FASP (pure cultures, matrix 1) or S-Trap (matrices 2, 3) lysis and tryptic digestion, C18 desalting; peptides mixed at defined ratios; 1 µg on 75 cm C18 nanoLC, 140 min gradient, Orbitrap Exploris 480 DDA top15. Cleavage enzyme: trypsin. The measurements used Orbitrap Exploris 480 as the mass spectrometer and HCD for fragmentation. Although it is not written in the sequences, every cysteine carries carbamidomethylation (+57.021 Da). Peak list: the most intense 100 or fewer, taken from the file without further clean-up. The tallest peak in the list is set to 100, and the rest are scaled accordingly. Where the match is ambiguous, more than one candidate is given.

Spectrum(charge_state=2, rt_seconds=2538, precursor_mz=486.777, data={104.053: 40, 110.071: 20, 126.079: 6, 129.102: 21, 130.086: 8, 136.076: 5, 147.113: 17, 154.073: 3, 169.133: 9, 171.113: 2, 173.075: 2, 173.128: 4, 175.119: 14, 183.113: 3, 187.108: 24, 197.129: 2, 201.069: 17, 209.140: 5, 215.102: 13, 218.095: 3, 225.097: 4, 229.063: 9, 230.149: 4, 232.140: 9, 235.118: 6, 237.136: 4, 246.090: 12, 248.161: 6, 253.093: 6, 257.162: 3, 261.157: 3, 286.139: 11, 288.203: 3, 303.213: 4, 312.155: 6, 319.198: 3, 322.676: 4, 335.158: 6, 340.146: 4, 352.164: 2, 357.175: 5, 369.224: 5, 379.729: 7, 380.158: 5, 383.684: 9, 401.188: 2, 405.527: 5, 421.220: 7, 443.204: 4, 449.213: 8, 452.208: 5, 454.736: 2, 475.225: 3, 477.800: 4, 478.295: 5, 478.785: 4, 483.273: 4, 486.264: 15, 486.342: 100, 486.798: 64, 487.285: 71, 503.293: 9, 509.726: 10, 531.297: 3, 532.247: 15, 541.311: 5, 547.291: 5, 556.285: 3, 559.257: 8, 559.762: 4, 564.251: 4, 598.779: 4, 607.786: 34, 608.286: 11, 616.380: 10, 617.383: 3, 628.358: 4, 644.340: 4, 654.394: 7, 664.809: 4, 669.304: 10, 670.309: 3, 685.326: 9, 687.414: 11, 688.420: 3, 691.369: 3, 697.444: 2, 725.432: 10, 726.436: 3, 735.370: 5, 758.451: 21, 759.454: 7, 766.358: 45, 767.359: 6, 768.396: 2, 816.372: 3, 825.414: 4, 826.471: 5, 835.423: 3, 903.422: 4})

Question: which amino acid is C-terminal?
R, arginine.

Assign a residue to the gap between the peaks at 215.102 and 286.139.
A residue mass of 71.037, that of alanine (A), matches the observed gap of 71.037.

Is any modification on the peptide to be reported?
No.

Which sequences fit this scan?
DVAAIAEKR, 99%

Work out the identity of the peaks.
a_2 187.108
y_7 758.451
y_1 175.119
b_2 215.102
b_3 286.139
y_6 687.414
y_5 616.380
y_4 503.293
y_7^2 379.729
y_7 iso1 759.454
b_4 357.175
y_2 303.213
y_5 iso1 617.383
y_6 iso1 688.420
Likely co-fragmented peptide: VQRGDEMPPGVM[+15.9949]K [z=3] - y_1 147.113, y_5 547.291, b_5 556.285, y_6 644.340, b_6 685.326, b_7 816.372